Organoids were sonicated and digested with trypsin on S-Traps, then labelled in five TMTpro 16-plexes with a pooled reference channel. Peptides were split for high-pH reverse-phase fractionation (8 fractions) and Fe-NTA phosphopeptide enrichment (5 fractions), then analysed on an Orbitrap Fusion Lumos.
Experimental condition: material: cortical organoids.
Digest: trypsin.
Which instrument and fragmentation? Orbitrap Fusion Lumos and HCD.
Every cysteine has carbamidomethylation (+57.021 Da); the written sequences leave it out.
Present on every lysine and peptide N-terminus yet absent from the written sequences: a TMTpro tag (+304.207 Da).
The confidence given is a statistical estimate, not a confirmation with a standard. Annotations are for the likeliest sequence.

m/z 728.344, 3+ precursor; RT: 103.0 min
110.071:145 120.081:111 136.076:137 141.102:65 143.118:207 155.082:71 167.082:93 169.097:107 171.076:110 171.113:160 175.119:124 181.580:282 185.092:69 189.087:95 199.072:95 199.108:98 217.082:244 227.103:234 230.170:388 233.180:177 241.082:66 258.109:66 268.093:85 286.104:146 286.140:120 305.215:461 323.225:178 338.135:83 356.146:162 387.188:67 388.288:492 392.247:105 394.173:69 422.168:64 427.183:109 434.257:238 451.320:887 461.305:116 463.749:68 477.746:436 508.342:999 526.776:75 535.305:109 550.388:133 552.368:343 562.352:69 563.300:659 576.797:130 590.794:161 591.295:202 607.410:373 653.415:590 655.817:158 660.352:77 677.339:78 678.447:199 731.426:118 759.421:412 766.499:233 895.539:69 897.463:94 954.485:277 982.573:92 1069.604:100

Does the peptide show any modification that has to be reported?
Yes. On the peptide: phosphorylation on S5 and phosphorylation on S6.

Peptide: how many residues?
14 residues in total.

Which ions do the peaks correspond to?
451.320: y1 | 508.342: y2 | 607.410: y3 | 678.447: y4 | 434.257: b1 | 563.300: b2 | 660.352: b3 | 759.421: b4 | 535.305: a2 | 731.426: a4 | 338.135: internal PEE-H2O | 356.146: internal PEE | 427.183: internal PEEA | 305.215: intact tag

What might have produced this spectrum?
  EEPVS(+79.97)S(+79.97)GPEEAVGK	0.99

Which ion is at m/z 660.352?
What appears at m/z 660.352 is b3, namely the first 3 residues (EEP), charge 1+.

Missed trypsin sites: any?
None were missed.

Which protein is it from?
Nucleolar protein 56 (NOP56, O00567), residues 565 to 578.

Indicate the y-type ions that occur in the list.
y1, y2, y3 and y4.